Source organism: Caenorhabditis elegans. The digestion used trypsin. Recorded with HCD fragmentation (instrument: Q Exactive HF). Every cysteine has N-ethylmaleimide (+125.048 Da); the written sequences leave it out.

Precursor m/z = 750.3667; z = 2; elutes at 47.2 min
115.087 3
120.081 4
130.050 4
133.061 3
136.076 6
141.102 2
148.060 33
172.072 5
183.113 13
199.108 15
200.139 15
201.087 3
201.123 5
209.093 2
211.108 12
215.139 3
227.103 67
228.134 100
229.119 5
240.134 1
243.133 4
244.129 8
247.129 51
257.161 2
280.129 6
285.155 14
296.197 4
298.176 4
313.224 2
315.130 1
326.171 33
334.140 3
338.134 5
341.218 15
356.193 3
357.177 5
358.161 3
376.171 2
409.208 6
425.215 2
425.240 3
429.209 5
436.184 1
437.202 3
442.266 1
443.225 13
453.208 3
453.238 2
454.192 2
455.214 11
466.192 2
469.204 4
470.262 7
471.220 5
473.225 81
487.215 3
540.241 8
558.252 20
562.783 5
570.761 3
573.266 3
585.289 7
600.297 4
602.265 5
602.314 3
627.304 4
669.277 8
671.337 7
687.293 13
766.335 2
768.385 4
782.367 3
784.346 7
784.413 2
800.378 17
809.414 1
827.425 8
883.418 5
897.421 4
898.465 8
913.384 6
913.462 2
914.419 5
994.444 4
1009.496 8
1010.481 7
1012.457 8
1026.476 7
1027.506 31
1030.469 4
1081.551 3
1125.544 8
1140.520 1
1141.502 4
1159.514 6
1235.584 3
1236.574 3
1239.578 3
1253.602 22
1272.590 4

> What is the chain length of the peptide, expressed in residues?
Residues: 12.

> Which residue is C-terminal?
Glutamate [E].

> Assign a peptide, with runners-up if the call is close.
LNIEDK[GG]AEPEVE [99%]

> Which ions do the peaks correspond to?
228.134: b_2, 473.225: y_4, 227.103: internal EP, 247.129: y_2, 326.171: internal PEV, 148.060: y_1, 1027.506: b_8, 1253.602: b_10, 558.252: internal EDK[GG]A, 341.218: b_3, 199.108: internal EP-CO, 200.139: a_2, 443.225: internal K[GG]AE, 211.108: b_2-NH3, 455.214: y_4-H2O, 1012.457: y_8-H2O, 898.465: b_7, 1009.496: b_8-H2O, 827.425: b_6, 1010.481: b_8-NH3, 470.262: b_4, 585.289: b_5, 1159.514: y_9, 429.209: internal DK[GG]A, 357.177: internal NIE, 602.265: y_5, 229.119: y_2-H2O, 562.783: b_9++, 243.133: internal IE, 130.050: y_1-H2O, 1030.469: y_8, 469.204: internal EDK[GG]-H2O, 600.297: internal IEDK[GG], 1141.502: y_9-H2O, 1272.590: y_10, 627.304: b_10++, 1236.574: b_10-NH3, 1235.584: b_10-H2O, 215.139: internal IE-CO, 358.161: y_3-H2O, 487.215: internal EDK[GG], 201.087: internal AE, 313.224: a_3, 376.171: y_3, 209.093: internal EP-H2O, 453.238: b_4-NH3, 425.215: internal K[GG]AE-H2O, 442.266: a_4, 809.414: b_6-H2O

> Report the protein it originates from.
Protein LSM14 homolog car-1 (car-1, Q9XW17), residues 210 to 221.